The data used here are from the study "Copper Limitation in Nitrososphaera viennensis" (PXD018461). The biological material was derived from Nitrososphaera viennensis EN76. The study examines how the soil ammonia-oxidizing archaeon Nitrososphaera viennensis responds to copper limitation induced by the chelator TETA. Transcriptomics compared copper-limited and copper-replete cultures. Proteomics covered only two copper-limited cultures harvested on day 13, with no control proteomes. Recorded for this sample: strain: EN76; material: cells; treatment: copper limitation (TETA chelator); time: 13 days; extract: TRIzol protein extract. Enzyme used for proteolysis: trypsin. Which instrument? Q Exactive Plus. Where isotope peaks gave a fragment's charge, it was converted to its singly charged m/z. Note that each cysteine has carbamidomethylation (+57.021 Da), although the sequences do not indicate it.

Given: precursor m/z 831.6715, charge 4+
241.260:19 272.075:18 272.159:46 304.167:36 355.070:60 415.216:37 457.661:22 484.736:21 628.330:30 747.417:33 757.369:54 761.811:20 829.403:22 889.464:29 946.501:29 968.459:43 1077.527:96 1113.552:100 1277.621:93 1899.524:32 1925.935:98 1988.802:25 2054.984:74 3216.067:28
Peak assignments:
y3 415.22
y4++ 272.16
y8 946.50
y11 1277.62
y16 1925.94
y17 2054.98
y18++ 1077.53
b6 628.33
b7 757.37
b10-H2O 968.46
Leading candidate: QDISLAEAASLAVECIYLVSEDKSSTKHMK
Conf.: fairly high, 90%
Could also be: none
Monoisotopic mass: 3322.6425 Da; Bond coverage: 9 of 29; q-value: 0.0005; Source protein: Proteasome subunit alpha (psmA1, A0A060HMB0); Taxon: Nitrososphaera viennensis; Order not shown by the fragments: Q1-A6, A8-A12, C15-V19, S20-D22, K23-T26, H28-K30